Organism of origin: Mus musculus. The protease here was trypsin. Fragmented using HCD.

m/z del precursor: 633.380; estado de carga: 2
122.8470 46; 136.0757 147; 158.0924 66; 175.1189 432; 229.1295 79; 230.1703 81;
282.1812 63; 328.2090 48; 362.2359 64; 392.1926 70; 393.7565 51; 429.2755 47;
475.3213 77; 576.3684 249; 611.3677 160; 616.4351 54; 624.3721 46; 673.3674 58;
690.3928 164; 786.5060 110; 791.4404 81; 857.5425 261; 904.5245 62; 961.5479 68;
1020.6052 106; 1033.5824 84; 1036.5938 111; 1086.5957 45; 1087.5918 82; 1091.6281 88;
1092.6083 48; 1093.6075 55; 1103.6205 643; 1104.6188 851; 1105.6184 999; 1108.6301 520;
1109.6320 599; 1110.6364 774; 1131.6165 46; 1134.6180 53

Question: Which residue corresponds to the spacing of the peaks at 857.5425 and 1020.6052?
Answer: The match is tyrosine (Y): gap 163.0627, residue mass 163.0633.

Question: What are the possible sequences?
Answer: (tmtpro)-GLTPLAYAR
Assignment confidence: 0.99

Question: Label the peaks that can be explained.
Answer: immonium Y = 136.0757; y1-NH3 = 158.0924; y1 = 175.1189; y2-NH3 = 229.1295; PLA internal = 282.1812; b1 = 362.2359; y3-NH3 = 392.1926; b2 = 475.3213; b3 = 576.3684; prec-H2O++ = 624.3721; y6-NH3 = 673.3674; y6 = 690.3928; b5 = 786.5060; y7 = 791.4404; b6 = 857.5425; y8 = 904.5245; b7 = 1020.6052

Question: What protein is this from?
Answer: Arf-GAP with GTPase, ANK repeat and PH domain-containing protein 3 (Agap3, Q8VHH5), residues 854 to 862.

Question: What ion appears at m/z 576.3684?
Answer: You are looking at b3 at m/z 576.3684, which corresponds to the first 3 residues (GLT), charge 1+.

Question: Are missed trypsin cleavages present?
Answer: None were missed.